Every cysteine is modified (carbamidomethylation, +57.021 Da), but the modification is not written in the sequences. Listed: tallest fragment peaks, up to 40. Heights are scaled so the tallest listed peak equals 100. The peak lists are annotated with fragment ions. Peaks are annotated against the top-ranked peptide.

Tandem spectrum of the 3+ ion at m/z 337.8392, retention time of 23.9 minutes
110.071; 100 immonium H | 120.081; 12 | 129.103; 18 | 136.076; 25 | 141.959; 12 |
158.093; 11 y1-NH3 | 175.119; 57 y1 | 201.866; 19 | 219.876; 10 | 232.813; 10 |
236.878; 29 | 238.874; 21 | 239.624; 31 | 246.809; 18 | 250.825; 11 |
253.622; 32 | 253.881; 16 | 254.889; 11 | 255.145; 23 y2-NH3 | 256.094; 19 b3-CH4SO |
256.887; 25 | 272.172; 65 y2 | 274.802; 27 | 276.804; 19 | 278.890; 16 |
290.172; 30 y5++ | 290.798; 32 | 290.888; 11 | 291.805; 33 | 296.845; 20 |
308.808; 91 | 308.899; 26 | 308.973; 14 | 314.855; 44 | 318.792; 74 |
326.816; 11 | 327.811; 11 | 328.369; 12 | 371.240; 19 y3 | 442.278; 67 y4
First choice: M[+15.9949]GDLHAVPR [99%]
Mods: oxidation on M1 | Molecular formula: C42H70N14O13S | Precursor error: -1.0 ppm | Share of listed intensity explained: 35% | Cleavages seen: 5 of 8 | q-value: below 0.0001 | Source protein: Dihydropyrimidinase like 3 (DPYSL3, A0A5F9DCV7)

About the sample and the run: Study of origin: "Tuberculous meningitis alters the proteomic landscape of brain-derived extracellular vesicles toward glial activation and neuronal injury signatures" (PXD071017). Sample source (organism): Oryctolagus cuniculus. Recorded for this sample: material: brain-derived extracellular vesicles. Proteins were cut into peptides with trypsin. These spectra were measured on Orbitrap Exploris 240.